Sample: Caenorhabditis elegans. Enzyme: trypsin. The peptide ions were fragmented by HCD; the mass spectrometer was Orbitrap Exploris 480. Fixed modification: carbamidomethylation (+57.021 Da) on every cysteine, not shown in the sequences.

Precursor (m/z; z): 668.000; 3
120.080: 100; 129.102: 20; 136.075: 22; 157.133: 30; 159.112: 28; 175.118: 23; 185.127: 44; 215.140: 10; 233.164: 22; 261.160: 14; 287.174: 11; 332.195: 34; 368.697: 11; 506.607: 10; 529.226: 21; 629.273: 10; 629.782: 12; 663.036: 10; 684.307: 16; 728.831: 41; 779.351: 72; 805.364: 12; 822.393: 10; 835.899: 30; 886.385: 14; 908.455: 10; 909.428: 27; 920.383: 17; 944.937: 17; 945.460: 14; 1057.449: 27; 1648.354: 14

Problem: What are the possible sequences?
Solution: LAFLTAQSLHDDANGCLR, probability 99%

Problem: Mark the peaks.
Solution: {"imm. F": 120.080, "a(2)": 157.133, "y(1)": 175.118, "b(2)": 185.127, "int FL-CO": 233.164, "int FL": 261.160, "b(3)": 332.195, "y(9) 2+": 529.226, "y(12)-H2O 2+": 684.307, "y(13) 2+": 728.831, "y(14) 2+": 779.351, "y(7)": 805.364, "y(15) 2+": 835.899, "y(16) 2+": 909.428, "y(8)": 920.383, "y(17) 2+": 944.937, "y(9)": 1057.449}

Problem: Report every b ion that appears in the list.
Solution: b2 and b3.

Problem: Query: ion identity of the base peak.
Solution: m/z 120.080 is imm. F: the immonium ion of phenylalanine.

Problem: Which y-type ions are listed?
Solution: y1, y7, y8, y9, y13, y14, y15, y16 and y17.